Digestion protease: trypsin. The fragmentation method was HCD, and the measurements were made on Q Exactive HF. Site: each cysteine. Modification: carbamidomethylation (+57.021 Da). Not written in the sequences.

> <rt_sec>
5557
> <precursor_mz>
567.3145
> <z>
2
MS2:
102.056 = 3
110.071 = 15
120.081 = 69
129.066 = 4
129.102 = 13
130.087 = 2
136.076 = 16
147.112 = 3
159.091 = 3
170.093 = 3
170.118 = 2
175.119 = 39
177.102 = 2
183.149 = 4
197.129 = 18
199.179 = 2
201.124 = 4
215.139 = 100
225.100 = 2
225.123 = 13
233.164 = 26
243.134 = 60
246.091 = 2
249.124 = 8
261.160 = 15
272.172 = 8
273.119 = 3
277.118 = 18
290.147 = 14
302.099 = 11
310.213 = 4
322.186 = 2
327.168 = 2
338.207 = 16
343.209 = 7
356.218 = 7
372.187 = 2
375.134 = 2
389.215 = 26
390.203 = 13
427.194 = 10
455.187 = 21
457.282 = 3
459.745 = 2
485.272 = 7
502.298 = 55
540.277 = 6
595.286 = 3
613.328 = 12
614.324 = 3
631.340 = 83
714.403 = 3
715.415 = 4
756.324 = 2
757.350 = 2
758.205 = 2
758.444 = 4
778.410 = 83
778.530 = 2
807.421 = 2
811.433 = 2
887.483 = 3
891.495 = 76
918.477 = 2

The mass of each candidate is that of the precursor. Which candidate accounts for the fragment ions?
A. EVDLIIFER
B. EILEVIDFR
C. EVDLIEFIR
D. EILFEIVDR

Best fit: D

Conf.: 99%
Assignments: 175.119 [y1], 290.147 [y2], 389.215 [y3], 502.298 [y4], 631.340 [y5], 778.410 [y6], 891.495 [y7], 243.134 [b2], 356.218 [b3], 273.119 [y2-NH3], 372.187 [y3-NH3], 613.328 [y5-H2O], 225.123 [b2-H2O], 338.207 [b3-H2O], 485.272 [b4-H2O], 614.324 [b5-H2O], 102.056 [a1], 215.139 [a2], 233.164 [int. LF-CO], 249.124 [int. FE-CO], 261.160 [int. LF], 277.118 [int. FE], 390.203 [int. LFE], 120.081 [immonium F]